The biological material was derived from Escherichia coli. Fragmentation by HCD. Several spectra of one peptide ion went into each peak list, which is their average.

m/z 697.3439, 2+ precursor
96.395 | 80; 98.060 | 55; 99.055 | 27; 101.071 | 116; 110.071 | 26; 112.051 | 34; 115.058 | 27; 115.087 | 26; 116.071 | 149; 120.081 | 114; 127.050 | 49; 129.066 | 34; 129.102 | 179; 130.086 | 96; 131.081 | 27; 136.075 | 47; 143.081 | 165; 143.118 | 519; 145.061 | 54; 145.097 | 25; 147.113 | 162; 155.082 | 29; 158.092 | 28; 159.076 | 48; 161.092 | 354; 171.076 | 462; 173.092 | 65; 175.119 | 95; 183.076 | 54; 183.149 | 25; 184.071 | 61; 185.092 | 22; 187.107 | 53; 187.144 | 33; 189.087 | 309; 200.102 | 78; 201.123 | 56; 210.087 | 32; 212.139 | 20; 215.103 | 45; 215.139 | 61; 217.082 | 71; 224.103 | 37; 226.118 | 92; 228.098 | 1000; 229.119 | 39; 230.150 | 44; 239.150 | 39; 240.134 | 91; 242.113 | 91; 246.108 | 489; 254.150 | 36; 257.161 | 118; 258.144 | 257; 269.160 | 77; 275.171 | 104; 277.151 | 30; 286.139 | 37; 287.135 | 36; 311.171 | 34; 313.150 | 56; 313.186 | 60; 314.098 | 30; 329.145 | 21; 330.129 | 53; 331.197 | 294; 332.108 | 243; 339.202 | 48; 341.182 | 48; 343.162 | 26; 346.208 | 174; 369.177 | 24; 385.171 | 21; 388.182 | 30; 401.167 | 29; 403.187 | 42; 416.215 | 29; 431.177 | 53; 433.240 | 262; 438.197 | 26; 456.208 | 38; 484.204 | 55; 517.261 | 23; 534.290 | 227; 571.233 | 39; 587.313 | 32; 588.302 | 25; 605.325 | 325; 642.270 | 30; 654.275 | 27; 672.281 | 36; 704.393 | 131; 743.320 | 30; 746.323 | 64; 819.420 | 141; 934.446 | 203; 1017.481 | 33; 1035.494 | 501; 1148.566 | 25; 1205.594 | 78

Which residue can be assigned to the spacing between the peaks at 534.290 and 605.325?
The gap is 71.035, which matches alanine (A), residue mass 71.037.

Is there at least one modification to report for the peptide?
Negative.

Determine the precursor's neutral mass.
A neutral mass of 1392.673 Da follows from (m/z − 1.00728) × 2.

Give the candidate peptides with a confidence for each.
TSGITDDVATSAQK
Certainty: very strong

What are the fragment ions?
101.071 (imm(Q)); 127.050 (SG-H2O internal); 129.102 (y1-H2O); 130.086 (y1-NH3); 131.081 (SA-CO internal); 145.061 (SG internal); 145.097 (AT-CO internal); 147.113 (y1); 155.082 (AT-H2O internal); 159.076 (SA internal); 161.092 (a2); 171.076 (b2-H2O); 173.092 (AT internal); 187.107 (DV-CO internal); 187.144 (IT-CO internal); 189.087 (b2); 200.102 (AQ internal); 215.103 (DV internal); 215.139 (IT internal); 217.082 (TD internal); 228.098 (b3-H2O); 246.108 (b3); 257.161 (y2-H2O); 258.144 (y2-NH3); 275.171 (y2); 286.139 (DVA internal); 287.135 (SAQ internal); 314.098 (TDD-H2O internal); 330.129 (DDV internal); 332.108 (TDD internal); 341.182 (b4-H2O); 346.208 (y3); 388.182 (TSAQ internal); 401.167 (DDVA internal); 416.215 (y4-NH3); 431.177 (TDDV internal); 433.240 (y4); 517.261 (y5-NH3); 534.290 (y5); 587.313 (y6-H2O); 588.302 (y6-NH3); 605.325 (y6); 672.281 (b7-H2O); 704.393 (y7); 819.420 (y8); 934.446 (y9); 1017.481 (y10-H2O); 1035.494 (y10); 1205.594 (y12)